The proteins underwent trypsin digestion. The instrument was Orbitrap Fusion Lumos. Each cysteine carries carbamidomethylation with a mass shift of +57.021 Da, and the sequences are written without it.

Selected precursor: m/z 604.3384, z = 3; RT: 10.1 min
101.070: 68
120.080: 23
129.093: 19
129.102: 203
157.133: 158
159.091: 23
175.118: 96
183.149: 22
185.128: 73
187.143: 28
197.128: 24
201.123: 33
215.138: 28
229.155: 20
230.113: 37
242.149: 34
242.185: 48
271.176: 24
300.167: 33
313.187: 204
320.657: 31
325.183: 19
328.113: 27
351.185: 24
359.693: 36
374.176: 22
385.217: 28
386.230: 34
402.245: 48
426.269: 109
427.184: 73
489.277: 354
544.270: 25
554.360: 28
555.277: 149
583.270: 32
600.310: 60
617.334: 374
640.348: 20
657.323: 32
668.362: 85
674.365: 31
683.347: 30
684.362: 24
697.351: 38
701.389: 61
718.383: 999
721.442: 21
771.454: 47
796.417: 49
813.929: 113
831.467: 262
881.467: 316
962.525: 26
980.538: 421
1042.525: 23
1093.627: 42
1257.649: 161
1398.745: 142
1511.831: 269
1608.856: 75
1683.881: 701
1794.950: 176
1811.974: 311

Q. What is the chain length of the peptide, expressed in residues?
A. It contains 16 residues.

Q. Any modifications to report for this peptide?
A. No reportable modification.

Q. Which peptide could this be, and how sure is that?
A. ALQLKPDDVITQSNLR (almost certain, 99%)

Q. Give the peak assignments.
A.
| m/z | ion |
|---|---|
| 101.070 | immonium Q |
| 157.133 | a2+ |
| 175.118 | y1+ |
| 185.128 | b2+ |
| 187.143 | internal IT-CO |
| 197.128 | internal IT-H2O |
| 215.138 | internal IT |
| 230.113 | internal TQ |
| 242.149 | internal LQ |
| 242.185 | internal LK |
| 271.176 | y2-NH3+ |
| 300.167 | y5-H2O++ |
| 313.187 | b3+ |
| 328.113 | internal PDD |
| 351.185 | y6-NH3++ |
| 359.693 | y6++ |
| 385.217 | y3-NH3+ |
| 402.245 | y3+ |
| 426.269 | b4+ |
| 427.184 | internal PDDV |
| 489.277 | y4+ |
| 554.360 | b5+ |
| 600.310 | y5-NH3+ |
| 617.334 | y5+ |
| 684.362 | y12-H2O++ |
| 718.383 | y6+ |
| 813.929 | y14++ |
| 831.467 | y7+ |
| 881.467 | b8+ |
| 962.525 | b9-H2O+ |
| 980.538 | b9+ |
| 1093.627 | b10+ |
| 1257.649 | y11+ |
| 1608.856 | y14-H2O+ |

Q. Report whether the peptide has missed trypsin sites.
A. Missed cleavages: none.

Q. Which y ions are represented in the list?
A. y1, y3, y4, y5, y6, y7, y11 and y14.

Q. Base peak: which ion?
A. It is y6+ at m/z 718.383: the last 6 residues (TQSNLR), charge 1+.